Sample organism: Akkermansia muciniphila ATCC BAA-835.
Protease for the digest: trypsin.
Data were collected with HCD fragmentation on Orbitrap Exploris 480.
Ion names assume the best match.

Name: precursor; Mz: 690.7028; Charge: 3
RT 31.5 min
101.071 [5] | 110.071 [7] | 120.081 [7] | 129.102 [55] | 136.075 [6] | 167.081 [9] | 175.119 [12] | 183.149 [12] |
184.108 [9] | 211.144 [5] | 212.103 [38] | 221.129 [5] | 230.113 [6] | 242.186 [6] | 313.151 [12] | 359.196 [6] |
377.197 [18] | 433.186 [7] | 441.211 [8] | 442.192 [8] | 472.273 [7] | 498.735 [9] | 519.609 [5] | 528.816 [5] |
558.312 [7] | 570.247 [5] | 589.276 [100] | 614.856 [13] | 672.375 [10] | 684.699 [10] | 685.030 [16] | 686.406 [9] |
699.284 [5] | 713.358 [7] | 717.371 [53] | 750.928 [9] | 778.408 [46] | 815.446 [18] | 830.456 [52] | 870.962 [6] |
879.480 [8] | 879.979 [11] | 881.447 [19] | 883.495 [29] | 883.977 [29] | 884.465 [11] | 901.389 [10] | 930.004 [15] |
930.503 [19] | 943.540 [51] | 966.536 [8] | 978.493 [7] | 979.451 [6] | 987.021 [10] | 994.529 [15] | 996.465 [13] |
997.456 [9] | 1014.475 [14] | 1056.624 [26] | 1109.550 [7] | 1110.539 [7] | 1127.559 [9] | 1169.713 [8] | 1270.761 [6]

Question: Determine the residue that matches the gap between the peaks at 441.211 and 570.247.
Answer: The residue mass of glutamate (E) is 129.043, which matches the gap of 129.036.

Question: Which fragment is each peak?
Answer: {"175.119": "y1", "377.197": "y3", "589.276": "y5", "717.371": "y6", "830.456": "y7", "943.540": "y8", "472.273": "y8^2", "1056.624": "y9", "528.816": "y9^2", "1169.713": "y10", "1270.761": "y11", "686.406": "y12^2", "750.928": "y13^2", "815.446": "y14^2", "879.480": "y15^2", "930.004": "y16^2", "987.021": "y17^2", "212.103": "b2", "313.151": "b3", "441.211": "b4", "570.247": "b5", "901.389": "b8", "1014.475": "b9", "1127.559": "b10", "870.962": "y15-NH3^2", "996.465": "b9-H2O", "997.456": "b9-NH3", "1109.550": "b10-H2O", "1110.539": "b10-NH3", "184.108": "a2", "684.699": "precursor-H2O^3", "685.030": "precursor-NH3^3", "230.113": "internal TQ", "242.186": "internal LK", "101.071": "Imm-Q", "879.979": "y15^2 iso1", "930.503": "y16^2 iso1"}

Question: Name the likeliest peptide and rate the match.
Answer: PNTQEETTLILLKPDCVR [0.99]

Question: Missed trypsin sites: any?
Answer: Count: 0.

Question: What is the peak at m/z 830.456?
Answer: The signal at m/z 830.456 corresponds to y7, namely the last 7 residues (LKPDCVR), charge 1+.